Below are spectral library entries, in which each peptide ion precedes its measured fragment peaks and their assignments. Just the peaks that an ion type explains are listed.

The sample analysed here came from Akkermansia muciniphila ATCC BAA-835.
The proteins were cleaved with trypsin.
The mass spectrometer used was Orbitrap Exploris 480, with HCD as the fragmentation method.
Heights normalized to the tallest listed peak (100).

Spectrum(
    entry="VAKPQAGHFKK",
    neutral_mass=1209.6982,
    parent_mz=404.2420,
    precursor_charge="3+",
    peak_list=[(912.506, 44, "y8+"), (815.461, 8, "y7+"), (798.435, 4, "y7-NH3+"), (687.400, 14, "y6+"), (638.306, 10, "int. PQAGHF"), (634.380, 4, "b7-H2O+"), (616.368, 5, "y5+"), (559.339, 4, "y4+"), (556.322, 29, "y10++"), (520.803, 21, "y9++"), (491.241, 6, "int. PQAGH"), (456.756, 93, "y8++"), (422.280, 5, "y3+"), (399.723, 3, "y7-NH3++"), (398.572, 3, "prec-NH3+++"), (386.211, 7, "b8-H2O++"), (371.220, 4, "y10+++"), (297.157, 3, "int. PQA"), (280.172, 3, "y4++"), (276.172, 6, "int. FK"), (275.210, 4, "y2+"), (226.120, 8, "int. PQ"), (200.139, 17, "int. AK"), (198.124, 3, "int. PQ-CO"), (171.113, 8, "b2+"), (147.113, 15, "y1+"), (143.118, 17, "a2+"), (130.086, 9, "y1-NH3+"), (129.102, 100, "y1-H2O+"), (120.082, 4, "imm F"), (110.072, 5, "imm H")]
)
Probability: 99%

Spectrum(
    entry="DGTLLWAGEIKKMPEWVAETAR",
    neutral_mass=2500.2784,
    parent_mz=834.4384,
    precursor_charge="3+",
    peak_list=[(1317.672, 19, "y11+"), (1189.568, 32, "y10+"), (1114.615, 8, "y19++"), (1058.536, 100, "y9+"), (1001.517, 85, "y17++"), (908.477, 45, "y16++"), (872.959, 32, "y15++"), (832.433, 16, "y7+"), (779.927, 7, "y13++"), (723.383, 10, "y12++"), (686.353, 10, "b6+"), (668.344, 11, "b6-H2O+"), (646.352, 11, "y6+"), (547.285, 17, "y5+"), (529.771, 11, "y9++"), (500.272, 16, "b5+"), (482.260, 8, "b5-H2O+"), (387.188, 22, "b4+"), (369.177, 30, "b4-H2O+"), (274.103, 37, "b3+"), (256.093, 14, "b3-H2O+"), (175.119, 12, "y1+"), (159.091, 10, "imm W"), (104.053, 6, "imm M"), (102.055, 6, "imm E")]
)
Probability: 99%

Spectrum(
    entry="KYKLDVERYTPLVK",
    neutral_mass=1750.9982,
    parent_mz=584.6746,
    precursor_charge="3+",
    peak_list=[(812.460, 43, "y13++"), (803.456, 14, "b13++"), (753.919, 33, "b12++"), (745.414, 6, "b12-NH3++"), (730.927, 43, "y12++"), (697.375, 8, "b11++"), (666.877, 16, "y11++"), (648.853, 14, "b10++"), (640.345, 7, "b10-NH3++"), (639.848, 6, "b10-H2O++"), (579.332, 30, "prec-NH3+++ iso1"), (578.998, 25, "prec-NH3+++"), (552.826, 13, "y9++"), (515.332, 23, "b4-H2O+"), (456.321, 6, "y4+"), (402.246, 16, "b3-H2O+"), (292.166, 10, "b2+"), (246.182, 13, "y2+"), (147.113, 37, "y1+"), (136.076, 8, "imm Y"), (130.086, 22, "y1-NH3+"), (129.102, 100, "y1-H2O+")]
)
Probability: 99%